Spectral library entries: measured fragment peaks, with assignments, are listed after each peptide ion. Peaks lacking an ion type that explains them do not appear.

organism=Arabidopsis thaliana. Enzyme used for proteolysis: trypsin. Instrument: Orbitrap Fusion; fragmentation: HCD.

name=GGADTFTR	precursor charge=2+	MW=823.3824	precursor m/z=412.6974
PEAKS
> 87.055 153 = a2+
> 101.071 172 = int GA-CO
> 115.050 279 = b2+
> 120.081 114 = imm F
> 129.066 91 = int GA
> 175.119 389 = y1+
> 186.087 190 = b3+
> 187.071 187 = int AD
> 259.139 126 = y2-NH3+
> 276.168 265 = y2+
> 311.155 102 = y5-H2O++
> 346.669 129 = y6-H2O++
> 423.235 515 = y3+
> 524.284 1000 = y4+
> 621.297 190 = y5-H2O+
> 639.311 881 = y5+
> 710.346 139 = y6+
Posterior probability: 0.99

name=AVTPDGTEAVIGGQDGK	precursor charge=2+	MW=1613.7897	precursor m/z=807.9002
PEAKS
> 129.102 105 = y1-H2O+
> 143.118 478 = a2+
> 171.113 699 = b2+
> 204.134 216 = y2+
> 213.087 230 = int PD
> 270.109 142 = int PDG
> 272.161 231 = b3+
> 319.162 187 = y3+
> 371.157 164 = int TPDG
> 500.199 124 = int PDGTE
> 504.242 212 = y5+
> 543.249 100 = y6-H2O+
> 561.264 1000 = y6+
> 571.237 247 = int PDGTEA
> 642.309 88 = b7+
> 663.321 231 = y14-H2O++
> 672.325 858 = y14++
> 674.348 823 = y7+
> 713.847 152 = y15-H2O++
> 722.850 440 = y15++
> 773.417 375 = y8+
> 844.454 484 = y9+
> 973.496 350 = y10+
> 1074.541 189 = y11+
> 1131.565 429 = y12+
> 1246.591 266 = y13+
> 1343.644 640 = y14+
> 1444.686 82 = y15+
Posterior probability: 0.99

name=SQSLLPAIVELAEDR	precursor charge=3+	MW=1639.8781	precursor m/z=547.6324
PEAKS
> 169.096 160 = int PA
> 173.128 64 = int SL-CO
> 175.118 263 = y1+
> 201.122 238 = int SL
> 216.097 246 = b2+
> 229.117 188 = int VE
> 273.117 70 = y2-NH3+
> 282.181 171 = int LPA
> 285.118 100 = b3-H2O+
> 290.145 238 = y2+
> 303.128 69 = b3+
> 398.203 177 = b4-H2O+
> 416.213 139 = b4+
> 419.188 247 = y3+
> 490.224 770 = y4+
> 501.303 57 = a5+
> 510.292 87 = int PAIVE
> 511.286 186 = b5-H2O+
> 529.296 311 = b5+
> 556.799 65 = y10++
> 603.308 852 = y5+
> 679.374 139 = b7-H2O+
> 697.387 323 = b7+
> 714.341 161 = y6-H2O+
> 732.350 1000 = y6+
> 792.452 66 = b8-H2O+
> 810.471 209 = b8+
> 831.418 712 = y7+
> 944.498 96 = y8+
> 1015.536 65 = y9+
> 1112.594 205 = y10+
Posterior probability: 0.99